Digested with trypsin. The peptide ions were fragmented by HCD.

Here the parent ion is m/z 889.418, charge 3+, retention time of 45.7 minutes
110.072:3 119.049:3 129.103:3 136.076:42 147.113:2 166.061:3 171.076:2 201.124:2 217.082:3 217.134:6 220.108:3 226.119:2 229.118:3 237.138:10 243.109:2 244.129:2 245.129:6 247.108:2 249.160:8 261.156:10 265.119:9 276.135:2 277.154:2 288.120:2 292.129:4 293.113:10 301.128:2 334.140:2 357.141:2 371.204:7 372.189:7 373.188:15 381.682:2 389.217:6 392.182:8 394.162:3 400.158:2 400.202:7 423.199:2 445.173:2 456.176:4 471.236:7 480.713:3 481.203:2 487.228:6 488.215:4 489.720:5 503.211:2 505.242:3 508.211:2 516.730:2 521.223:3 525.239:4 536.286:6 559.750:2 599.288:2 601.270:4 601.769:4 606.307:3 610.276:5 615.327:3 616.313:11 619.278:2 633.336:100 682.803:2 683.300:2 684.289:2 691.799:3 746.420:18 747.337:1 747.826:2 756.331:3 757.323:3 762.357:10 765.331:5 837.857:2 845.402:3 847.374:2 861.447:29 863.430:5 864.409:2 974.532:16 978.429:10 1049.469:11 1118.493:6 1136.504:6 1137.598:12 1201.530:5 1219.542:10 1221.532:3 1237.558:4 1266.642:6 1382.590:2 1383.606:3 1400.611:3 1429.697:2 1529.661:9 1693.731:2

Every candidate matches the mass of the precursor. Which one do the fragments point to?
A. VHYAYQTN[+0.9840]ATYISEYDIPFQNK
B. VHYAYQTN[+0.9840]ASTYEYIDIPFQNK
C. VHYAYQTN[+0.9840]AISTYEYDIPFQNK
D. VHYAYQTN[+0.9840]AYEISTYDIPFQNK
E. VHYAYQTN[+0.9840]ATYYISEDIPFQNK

Answer: B
Matched b and y ions: 16 for A, 26 for B, 16 for C, 16 for D and 16 for E.

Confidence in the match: near certain, 99%
Fragment matches: y1 at 147.11, y2 at 261.16, y3 at 389.22, y4 at 536.29, y5 at 633.34, y6 at 746.42, y7 at 861.45, y8 at 974.53, y9 at 1137.60, y10 at 1266.64, y11 at 1429.70, b2 at 237.14, b3 at 400.20, b4 at 471.24, b6 at 762.36, b6 2+ at 381.68, b8 at 978.43, b8 2+ at 489.72, b9 at 1049.47, b9 2+ at 525.24, b10 at 1136.50, b11 at 1237.56, b11 2+ at 619.28, b12 at 1400.61, b13 at 1529.66, b13 2+ at 765.33, y1-H2O at 129.10, y2-NH3 at 244.13, y3-H2O at 371.20, y3-NH3 at 372.19, y5-NH3 at 616.31, b7-H2O at 845.40, b7-H2O 2+ at 423.20, b8-H2O 2+ at 480.71, b8-NH3 2+ at 481.20, b9-NH3 2+ at 516.73, b10-H2O at 1118.49, b10-H2O 2+ at 559.75, b11-H2O at 1219.54, b11-H2O 2+ at 610.28, b12-H2O at 1382.59, b12-H2O 2+ at 691.80, b13-H2O 2+ at 756.33, b14-H2O 2+ at 837.86, int. ID-CO at 201.12, int. TN[+0.9840] at 217.08, int. PF-CO at 217.13, int. ID at 229.12, int. QN at 243.11, int. PF at 245.13, int. TY-H2O at 247.11, int. YI-CO at 249.16, int. TY at 265.12, int. FQ at 276.14, int. YI at 277.15, int. TN[+0.9840]A at 288.12, int. YQ at 292.13, int. YE at 293.11, int. HY at 301.13, int. PFQ at 373.19, int. YID at 392.18, int. TYE at 394.16, int. YEY at 456.18, int. PFQN at 487.23, int. EYID at 521.22, imm(H) at 110.07, imm(Y) at 136.08